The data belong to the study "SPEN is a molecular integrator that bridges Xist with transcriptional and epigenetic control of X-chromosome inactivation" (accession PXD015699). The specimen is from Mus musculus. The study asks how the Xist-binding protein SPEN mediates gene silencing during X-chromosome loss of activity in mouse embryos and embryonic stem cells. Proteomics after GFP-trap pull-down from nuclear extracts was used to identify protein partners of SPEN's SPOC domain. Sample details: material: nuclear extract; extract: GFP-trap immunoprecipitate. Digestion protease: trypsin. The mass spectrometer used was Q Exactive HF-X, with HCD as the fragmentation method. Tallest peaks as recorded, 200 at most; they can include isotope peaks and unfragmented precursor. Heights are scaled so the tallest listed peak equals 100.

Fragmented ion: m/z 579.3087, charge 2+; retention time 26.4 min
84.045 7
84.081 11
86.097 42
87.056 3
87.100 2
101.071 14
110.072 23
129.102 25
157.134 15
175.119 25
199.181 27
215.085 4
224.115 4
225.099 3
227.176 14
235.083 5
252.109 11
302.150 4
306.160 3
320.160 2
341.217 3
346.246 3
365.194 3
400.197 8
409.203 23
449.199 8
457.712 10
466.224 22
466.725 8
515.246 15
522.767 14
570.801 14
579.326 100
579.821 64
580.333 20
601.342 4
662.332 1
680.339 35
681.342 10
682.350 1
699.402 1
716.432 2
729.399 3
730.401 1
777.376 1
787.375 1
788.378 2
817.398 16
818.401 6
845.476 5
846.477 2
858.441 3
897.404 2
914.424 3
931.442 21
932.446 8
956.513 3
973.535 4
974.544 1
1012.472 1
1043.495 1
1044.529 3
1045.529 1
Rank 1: ILNHSTSVMR
Assignment confidence: very strong
Next best: -
Theoretical neutral mass: 1156.6023 Da
Error: +0.5 ppm
Backbone bonds with an ion: 6 of 9
Protein: Leucine-rich repeat and calponin homology domain-containing protein 2 (Lrch2, Q3UMG5)
Location: 497-506
Organism: Mus musculus
Measured neutral mass: 1156.603 Da
Annotated peaks:
- Imm-L/I, 86.097
- Imm-N, 87.056
- Imm-L/I 13C, 87.100
- Imm-H, 110.072
- y(1), 175.119
- a(2), 199.181
- int NH-CO, 224.115
- int HS, 225.099
- b(2), 227.176
- int NH, 252.109
- y(2), 306.160
- b(3), 341.217
- int LNH, 365.194
- y(7)-H2O^2+, 400.197
- y(7)^2+, 409.203
- y(8)-NH3^2+, 457.712
- y(8)^2+, 466.224
- y(8)^2+ 13C, 466.725
- y(9)^2+, 522.767
- precursor-NH3^2+, 570.801
- y(6)-H2O, 662.332
- y(6), 680.339
- y(6) 13C, 681.342
- y(6) 13C2, 682.350
- y(7), 817.398
- y(7) 13C, 818.401
- y(8)-NH3, 914.424
- y(8), 931.442
- y(8) 13C, 932.446
- y(9), 1044.529
- y(9) 13C, 1045.529